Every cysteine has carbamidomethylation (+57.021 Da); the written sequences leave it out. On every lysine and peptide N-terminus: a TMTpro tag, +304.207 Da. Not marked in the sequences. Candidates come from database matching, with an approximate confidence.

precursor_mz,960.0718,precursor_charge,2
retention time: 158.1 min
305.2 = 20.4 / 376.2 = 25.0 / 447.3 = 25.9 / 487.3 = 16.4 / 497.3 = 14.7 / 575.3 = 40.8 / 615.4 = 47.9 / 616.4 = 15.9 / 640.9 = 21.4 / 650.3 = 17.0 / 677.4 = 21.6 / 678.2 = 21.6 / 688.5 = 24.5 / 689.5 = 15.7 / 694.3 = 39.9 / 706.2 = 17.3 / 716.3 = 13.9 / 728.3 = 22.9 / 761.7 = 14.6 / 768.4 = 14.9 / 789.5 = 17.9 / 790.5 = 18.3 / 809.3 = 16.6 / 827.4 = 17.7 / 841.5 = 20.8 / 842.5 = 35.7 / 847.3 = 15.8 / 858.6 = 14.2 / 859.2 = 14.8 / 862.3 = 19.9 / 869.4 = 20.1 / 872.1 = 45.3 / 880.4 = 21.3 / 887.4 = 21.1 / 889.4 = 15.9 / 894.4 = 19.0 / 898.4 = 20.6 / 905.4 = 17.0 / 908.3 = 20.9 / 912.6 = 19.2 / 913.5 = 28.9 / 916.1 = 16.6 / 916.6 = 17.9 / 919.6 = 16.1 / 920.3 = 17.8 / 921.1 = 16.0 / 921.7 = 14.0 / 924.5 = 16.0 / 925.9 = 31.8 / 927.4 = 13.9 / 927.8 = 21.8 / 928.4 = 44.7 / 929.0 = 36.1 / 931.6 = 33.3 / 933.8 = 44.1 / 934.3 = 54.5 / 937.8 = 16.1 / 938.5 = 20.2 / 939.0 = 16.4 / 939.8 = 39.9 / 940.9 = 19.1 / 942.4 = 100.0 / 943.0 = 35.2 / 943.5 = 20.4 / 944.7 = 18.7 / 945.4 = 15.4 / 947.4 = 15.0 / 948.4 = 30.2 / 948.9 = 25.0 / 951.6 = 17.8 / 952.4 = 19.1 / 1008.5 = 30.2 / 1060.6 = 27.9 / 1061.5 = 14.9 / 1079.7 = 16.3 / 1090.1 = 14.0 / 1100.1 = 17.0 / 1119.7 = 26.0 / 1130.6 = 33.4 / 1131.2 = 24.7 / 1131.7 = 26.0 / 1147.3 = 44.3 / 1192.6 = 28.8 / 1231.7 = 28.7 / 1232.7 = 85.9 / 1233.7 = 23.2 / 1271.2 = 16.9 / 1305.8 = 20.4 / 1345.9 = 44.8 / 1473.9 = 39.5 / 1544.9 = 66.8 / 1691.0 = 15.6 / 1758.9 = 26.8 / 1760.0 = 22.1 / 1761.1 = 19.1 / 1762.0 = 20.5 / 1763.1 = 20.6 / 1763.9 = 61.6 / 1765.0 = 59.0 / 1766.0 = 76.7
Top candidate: AAQLTAFALLQAQLR (0.90)
Formula: C81[13C]7H148N22[15N]2O23
Precursor error: -1.8 ppm
Backbone bonds with an ion: 10 of 14
Observed mass: 1918.129 Da
Order taken from the database: A6-F7, A12-R15
Annotated peaks:
b1: 376.2
b2: 447.3
y4: 487.3
b3: 575.3
y5: 615.4
y5 13C: 616.4
b4: 688.5
y6: 728.3
b5: 789.5
y7: 841.5
b6-H2O: 842.5
y8: 912.6
b8-H2O: 1060.6
y10: 1130.6
y11: 1231.7

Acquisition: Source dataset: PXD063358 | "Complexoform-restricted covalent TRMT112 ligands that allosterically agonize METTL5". The biological material was derived from Homo sapiens. Recorded for this sample: strain: Ramos; material: cells; extract: streptavidin enrichment of probe-labelled proteins (protein-directed ABPP); method: TMT multiplex, MS3, Orbitrap; multiplexed conditions: DMSO or competitors FWG-1A, FWG-1B, FWG-2A, FWG-2B (50 µM, 3 h) followed by alkyne probes FWG-3A, FWG-3B, FWG-4A, FWG-4B (10 µM, 1 h); fraction: 03. Cleaved with trypsin. Tandem mass spectra were obtained by CID. Fragment m/z values are accurate only to about 0.5.